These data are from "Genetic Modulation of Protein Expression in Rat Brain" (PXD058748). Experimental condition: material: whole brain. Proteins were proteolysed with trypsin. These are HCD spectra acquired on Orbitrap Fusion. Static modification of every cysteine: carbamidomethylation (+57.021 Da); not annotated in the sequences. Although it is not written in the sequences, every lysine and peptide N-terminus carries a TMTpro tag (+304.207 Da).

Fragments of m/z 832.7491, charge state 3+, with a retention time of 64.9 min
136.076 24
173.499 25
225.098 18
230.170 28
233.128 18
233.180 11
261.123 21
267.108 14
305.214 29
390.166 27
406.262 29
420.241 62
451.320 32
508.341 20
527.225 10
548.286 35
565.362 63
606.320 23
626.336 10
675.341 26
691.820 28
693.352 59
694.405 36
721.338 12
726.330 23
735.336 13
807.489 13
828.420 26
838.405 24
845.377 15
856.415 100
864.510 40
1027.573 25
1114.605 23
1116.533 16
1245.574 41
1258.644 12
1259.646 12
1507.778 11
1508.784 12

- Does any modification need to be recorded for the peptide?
  Modifications to report: none.

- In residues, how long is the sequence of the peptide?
  Its length is 16 residues.

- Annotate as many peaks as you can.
  136.076 -> immonium Y; 225.098 -> internal-HS; 233.128 -> internal-YP-CO; 261.123 -> internal-YP; 267.108 -> internal-EH; 305.214 -> cleaved tag; 390.166 -> internal-PYE; 420.241 -> b1; 451.320 -> y1; 508.341 -> y2; 527.225 -> internal-PYEH; 565.362 -> y3; 606.320 -> b2; 626.336 -> y9^2; 675.341 -> b3-H2O; 691.820 -> b8^2; 693.352 -> b3; 694.405 -> y4; 726.330 -> b9-H2O^2; 735.336 -> b9^2; 807.489 -> y5; 828.420 -> a4; 838.405 -> b4-H2O; 845.377 -> b11^2; 856.415 -> b4; 864.510 -> y6; 1027.573 -> y7; 1114.605 -> y8; 1116.533 -> b6; 1245.574 -> b7

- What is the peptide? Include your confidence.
  1. DWSYPYEHSYGLEGGK (almost certain, 99%)

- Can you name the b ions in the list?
  b1, b2, b3, b4, b6, b7, b8, b9 and b11.

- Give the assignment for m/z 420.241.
  Ion b1 is the peak at m/z 420.241: the first residue (D), charge 1+.

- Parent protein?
  Atlastin GTPase 2 (Atl2, A0ABK0L7Q4), residues 245 to 260 (not unique: other genes encoding it, 1).

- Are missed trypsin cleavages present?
  None were missed.